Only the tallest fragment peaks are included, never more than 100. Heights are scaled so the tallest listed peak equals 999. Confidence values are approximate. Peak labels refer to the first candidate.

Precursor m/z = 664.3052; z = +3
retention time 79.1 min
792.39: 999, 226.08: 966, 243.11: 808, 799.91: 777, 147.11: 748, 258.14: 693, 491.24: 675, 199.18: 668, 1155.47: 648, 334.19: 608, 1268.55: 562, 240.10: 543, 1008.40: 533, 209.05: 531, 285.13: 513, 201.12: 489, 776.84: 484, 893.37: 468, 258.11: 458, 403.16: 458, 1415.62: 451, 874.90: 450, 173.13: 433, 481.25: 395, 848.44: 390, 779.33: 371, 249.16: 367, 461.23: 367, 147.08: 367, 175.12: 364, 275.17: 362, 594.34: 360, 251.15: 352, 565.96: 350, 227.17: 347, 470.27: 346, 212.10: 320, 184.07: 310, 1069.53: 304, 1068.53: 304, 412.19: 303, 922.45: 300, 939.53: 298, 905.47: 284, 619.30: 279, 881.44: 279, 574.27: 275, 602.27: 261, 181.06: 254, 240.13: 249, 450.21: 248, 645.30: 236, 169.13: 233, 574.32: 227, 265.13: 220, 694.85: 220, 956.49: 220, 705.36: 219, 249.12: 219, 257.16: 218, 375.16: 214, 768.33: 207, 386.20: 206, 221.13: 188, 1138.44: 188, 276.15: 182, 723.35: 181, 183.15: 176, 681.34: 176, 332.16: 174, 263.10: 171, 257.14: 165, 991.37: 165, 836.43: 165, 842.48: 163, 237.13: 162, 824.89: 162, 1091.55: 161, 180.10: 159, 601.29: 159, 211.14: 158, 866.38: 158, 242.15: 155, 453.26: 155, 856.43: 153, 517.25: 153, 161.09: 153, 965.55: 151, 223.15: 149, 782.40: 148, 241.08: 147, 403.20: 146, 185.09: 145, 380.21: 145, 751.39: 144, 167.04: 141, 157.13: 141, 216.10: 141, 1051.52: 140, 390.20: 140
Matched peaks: y1 +K = 147.11; y2 +Q = 275.17; y4 +SE = 491.24; y5 +Q = 619.30; y6 +C[+57.0215] = 779.33; y7 +N = 893.37; y8 +D = 1008.40; y9 +F = 1155.47; y10 +L = 1268.55; y11 +F = 1415.62; y12++ +H = 776.84; y14++ +PV = 874.90; b2 +NQ = 243.11; b6 = 723.35; b7 +L = 836.43; y2-H2O = 257.16; y2-NH3 = 258.14; y3-H2O = 386.20; y5-H2O = 601.29; y5-NH3 = 602.27; y8-NH3 = 991.37; y9-NH3 = 1138.44; y12-NH3++ = 768.33; y14-NH3++ = 866.38; b2-NH3 = 226.08; internal PVH = 334.19; internal PVHF = 481.25; internal PVHFL = 594.34
Best hit: NQPVHFLFDNC[+57.0215]QSEQK
Chance of being right: 0.99
Elemental formula: C86H127N25O28S | Theoretical neutral mass: 1989.9003 Da | Intensity explained: 37% | Bond coverage: 12 of 15 | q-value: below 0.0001 | Observed mass: 1989.894 Da

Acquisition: Sample species: Sparus aurata. Conditions of this sample: material: skin mucus; treatment: hypoxia. Protein cleavage by trypsin. Instrument used: Q Exactive.